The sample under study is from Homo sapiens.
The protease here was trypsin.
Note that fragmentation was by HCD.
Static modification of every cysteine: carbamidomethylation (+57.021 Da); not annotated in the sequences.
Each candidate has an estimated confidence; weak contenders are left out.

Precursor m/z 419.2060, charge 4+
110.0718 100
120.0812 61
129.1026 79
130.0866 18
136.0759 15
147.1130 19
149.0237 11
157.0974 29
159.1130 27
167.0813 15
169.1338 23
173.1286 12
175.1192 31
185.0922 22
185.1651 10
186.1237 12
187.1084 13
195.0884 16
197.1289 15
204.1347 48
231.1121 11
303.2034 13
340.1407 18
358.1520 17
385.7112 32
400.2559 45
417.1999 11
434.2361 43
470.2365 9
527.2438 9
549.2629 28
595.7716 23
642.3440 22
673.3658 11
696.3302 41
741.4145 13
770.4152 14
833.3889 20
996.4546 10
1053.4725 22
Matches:
1. VSPSIHGYHFDTASR (very high, 99%)
Calculated mass: 1672.7958 Da
Error: -0.5 ppm
Matched intensity: 56%
Backbone bonds with an ion: 9 of 14
From protein: Transcriptional and immune response regulator (TCIM, Q9NR00)
Residues: 18-32
Species: Homo sapiens
Stretches of unproven order: V1-S2, P3-I5, T12-S14
Peaks accounted for: 110.0718 imm. H | 120.0812 imm. F | 136.0759 imm. Y | 157.0974 internal SP-CO | 159.1130 a2+ | 167.0813 internal SP-H2O | 175.1192 y1+ | 185.0922 internal SP | 187.1084 b2+ | 195.0884 internal HG | 358.1520 internal HGY | 417.1999 y7++ | 434.2361 y4+ | 527.2438 y9++ | 549.2629 y5+ | 595.7716 y10++ | 696.3302 y6+ | 833.3889 y7+ | 996.4546 y8+ | 1053.4725 y9+